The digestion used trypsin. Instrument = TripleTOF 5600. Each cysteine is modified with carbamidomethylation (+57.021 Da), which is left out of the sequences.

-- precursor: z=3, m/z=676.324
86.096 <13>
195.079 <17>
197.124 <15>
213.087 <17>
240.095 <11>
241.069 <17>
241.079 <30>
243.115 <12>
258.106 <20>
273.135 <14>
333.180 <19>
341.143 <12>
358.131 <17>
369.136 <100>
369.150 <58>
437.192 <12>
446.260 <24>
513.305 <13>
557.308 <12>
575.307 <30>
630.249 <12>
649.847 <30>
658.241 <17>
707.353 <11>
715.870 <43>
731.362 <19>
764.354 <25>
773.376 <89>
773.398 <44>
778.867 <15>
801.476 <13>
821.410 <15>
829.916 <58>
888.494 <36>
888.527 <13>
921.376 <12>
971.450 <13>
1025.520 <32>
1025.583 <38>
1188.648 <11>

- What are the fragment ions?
  333.180 → y3
446.260 → y4
575.307 → y5
801.476 → y7
888.494 → y8
1025.583 → y9
1188.648 → y10
715.870 → y12^2
773.376 → y13^2
829.916 → y14^2
241.079 → b2
369.136 → b3
649.847 → y11-H2O^2
707.353 → y12-NH3^2
821.410 → y14-NH3^2
213.087 → a2
341.143 → a3
86.096 → L/I immonium

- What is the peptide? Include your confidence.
  [Gln->pyro-Glu]-QEQIDNQYHSLLELGEK 99%

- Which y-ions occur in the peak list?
  y3, y4, y5, y7, y8, y9, y10, y12, y13 and y14.

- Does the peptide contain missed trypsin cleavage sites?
  No missed sites.

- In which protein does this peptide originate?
  Isoform 3 of Spectrin alpha chain, non-erythrocytic 1 (SPTAN1, Q13813-3), residues 1046 to 1062.